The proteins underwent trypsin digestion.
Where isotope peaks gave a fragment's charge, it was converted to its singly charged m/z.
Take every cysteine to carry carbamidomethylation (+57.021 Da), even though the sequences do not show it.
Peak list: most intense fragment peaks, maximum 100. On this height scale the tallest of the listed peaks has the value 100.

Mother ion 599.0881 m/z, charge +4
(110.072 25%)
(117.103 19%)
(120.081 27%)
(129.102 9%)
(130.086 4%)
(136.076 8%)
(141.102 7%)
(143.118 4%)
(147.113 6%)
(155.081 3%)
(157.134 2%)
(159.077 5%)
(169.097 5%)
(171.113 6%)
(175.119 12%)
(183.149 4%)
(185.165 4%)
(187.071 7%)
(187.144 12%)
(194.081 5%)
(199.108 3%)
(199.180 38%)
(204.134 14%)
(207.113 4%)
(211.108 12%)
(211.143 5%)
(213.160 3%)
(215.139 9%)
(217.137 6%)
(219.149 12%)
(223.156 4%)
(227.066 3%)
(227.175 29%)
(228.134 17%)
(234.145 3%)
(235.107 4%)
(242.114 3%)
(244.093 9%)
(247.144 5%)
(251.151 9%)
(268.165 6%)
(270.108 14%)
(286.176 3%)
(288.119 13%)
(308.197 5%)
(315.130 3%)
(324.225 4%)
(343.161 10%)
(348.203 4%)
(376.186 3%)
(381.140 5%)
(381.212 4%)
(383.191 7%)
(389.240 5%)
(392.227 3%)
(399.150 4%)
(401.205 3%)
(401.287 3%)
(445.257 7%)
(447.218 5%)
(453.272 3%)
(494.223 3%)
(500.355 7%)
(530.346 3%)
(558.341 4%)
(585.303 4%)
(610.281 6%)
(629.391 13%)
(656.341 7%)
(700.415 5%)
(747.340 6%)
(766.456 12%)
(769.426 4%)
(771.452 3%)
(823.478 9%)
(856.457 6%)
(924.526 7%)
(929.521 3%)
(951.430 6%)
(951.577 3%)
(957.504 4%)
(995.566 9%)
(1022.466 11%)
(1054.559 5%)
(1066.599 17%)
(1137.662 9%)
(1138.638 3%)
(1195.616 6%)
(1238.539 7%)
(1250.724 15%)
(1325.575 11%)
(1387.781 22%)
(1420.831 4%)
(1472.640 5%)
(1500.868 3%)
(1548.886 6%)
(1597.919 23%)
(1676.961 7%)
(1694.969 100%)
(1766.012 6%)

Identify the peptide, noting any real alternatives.
VQDATLAPPLHLAAATGHEVLLR, probability 99%

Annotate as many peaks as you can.
1694.969 y(16), 110.072 imm(H), 1597.919 y(15), 1387.781 y(13), 1066.599 y(10), 228.134 b(2), 1250.724 y(12), 270.108 int(DAT-H2O), 288.119 int(DAT), 175.119 y(1), 766.456 y(6), 211.108 b(2)-NH3, 343.161 b(3), 823.478 y(7), 995.566 y(9), 500.355 y(4), 445.257 int(PPLH), 1676.961 y(16)-H2O, 924.526 y(8), 1766.012 y(17), 268.165 int(ATL-H2O), 308.197 int(PPL), 348.203 int(PLH), 558.341 int(PPLHL), 286.176 int(ATL), 401.287 y(3), 1138.638 y(22)-H2O++, 315.130 int(QDA), 401.205 int(DATL), 1500.868 y(14)

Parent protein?
Rabankyrin-5 (LOC118274520, A0A9R0EP20, Spodoptera frugiperda), residues 916 to 938 (other genes whose proteins hold it: 1).

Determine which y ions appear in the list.
y1, y3, y4, y6, y7, y8, y9, y10, y12, y13, y14, y15, y16 and y17.

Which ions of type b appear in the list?
b2 and b3.